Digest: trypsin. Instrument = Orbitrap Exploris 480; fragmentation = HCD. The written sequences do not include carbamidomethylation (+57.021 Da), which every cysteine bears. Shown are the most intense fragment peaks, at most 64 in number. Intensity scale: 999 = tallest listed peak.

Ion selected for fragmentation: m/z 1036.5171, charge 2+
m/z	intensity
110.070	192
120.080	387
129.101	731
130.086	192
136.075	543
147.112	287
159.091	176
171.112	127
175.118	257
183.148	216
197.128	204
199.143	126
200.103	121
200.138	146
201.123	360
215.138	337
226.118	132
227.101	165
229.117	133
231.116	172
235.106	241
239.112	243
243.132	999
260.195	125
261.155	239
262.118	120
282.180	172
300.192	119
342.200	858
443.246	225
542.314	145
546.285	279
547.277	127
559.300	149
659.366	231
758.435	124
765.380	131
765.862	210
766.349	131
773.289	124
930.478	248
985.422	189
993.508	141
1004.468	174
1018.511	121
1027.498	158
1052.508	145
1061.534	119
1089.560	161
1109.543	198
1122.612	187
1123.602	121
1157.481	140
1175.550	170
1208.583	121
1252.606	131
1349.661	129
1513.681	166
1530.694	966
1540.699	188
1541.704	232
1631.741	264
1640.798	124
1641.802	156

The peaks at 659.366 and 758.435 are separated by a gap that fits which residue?
Gap of 99.069 observed, consistent with residue mass 99.068 for valine (V).

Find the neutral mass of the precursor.
It is 2071.020 Da, since (m/z − 1.00728) × 2 gives that value.

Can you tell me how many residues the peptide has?
Length: 19 residues.

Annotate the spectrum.
- 129.101: y1-H2O
- 130.086: y1-NH3
- 147.112: y1
- 171.112: int IG
- 199.143: int VV
- 201.123: int VT
- 215.138: a2
- 227.101: int PE
- 229.117: int EV
- 243.132: b2
- 261.155: y2
- 282.180: int VVT-H2O
- 300.192: int VVT
- 342.200: b3
- 542.314: b5
- 546.285: y5
- 659.366: y6
- 758.435: y7
- 765.862: y14^2+
- 930.478: y9
- 1027.498: prec-H2O^2+
- 1061.534: y10
- 1175.550: y11
- 1513.681: y14-NH3
- 1530.694: y14
- 1631.741: y15

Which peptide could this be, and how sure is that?
LEVVTPEENMGDVIGDLNK (very strong)

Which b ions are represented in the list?
b2, b3 and b5.

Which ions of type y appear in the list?
y1, y2, y5, y6, y7, y9, y10, y11, y14 and y15.

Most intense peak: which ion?
m/z 243.132 is due to b2, that is, the first 2 residues (LE), charge 1+.

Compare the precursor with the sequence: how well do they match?
The m/z should be 1036.5144 in theory, so the error is +2.6 ppm.